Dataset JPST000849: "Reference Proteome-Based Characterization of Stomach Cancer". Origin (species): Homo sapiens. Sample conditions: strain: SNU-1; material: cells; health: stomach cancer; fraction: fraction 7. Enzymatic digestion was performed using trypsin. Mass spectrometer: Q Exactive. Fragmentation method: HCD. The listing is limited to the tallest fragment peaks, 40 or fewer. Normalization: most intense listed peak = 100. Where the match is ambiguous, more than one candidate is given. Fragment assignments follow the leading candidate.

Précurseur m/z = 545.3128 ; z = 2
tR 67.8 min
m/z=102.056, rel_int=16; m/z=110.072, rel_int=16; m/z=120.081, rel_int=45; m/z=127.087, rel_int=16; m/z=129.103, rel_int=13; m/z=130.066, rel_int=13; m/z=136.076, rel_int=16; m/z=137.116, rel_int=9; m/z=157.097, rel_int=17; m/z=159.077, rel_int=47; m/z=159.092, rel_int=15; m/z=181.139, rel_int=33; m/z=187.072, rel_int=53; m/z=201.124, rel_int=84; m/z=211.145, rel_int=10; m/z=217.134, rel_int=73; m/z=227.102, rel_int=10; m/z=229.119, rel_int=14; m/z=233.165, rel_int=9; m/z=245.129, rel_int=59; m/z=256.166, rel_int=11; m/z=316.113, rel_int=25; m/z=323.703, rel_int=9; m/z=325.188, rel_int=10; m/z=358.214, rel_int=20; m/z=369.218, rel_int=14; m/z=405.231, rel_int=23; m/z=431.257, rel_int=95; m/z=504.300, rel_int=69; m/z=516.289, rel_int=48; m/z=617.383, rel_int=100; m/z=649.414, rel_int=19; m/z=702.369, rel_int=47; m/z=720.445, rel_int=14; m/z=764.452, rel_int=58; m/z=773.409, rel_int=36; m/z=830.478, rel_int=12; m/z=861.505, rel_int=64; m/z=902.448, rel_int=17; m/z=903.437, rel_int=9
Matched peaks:
- 181.14: y1
- 405.23: y3
- 504.30: y4
- 617.38: y5
- 764.45: y6
- 861.51: y7
- 431.26: y7++
- 229.12: b2
- 201.12: a2
- 211.15: internal LP
- 217.13: internal PF-CO
- 245.13: internal PF
- 358.21: internal LPF
- 110.07: immonium H
- 120.08: immonium F
Ranked matches:
- DLPFIVSHR[Label:13C(6)] (confidence 0.99)
Modified residues: a heavy SILAC label on R9; Mass error: +3.3 ppm; Backbone bonds with an ion: 6 of 8; Protein match: Tripeptidyl-peptidase 2 (TPP2, P29144); Protein's organism: Homo sapiens; Observed mass: 1088.611 Da; Order not fixed by the main ion series: D1-L2, S7-H8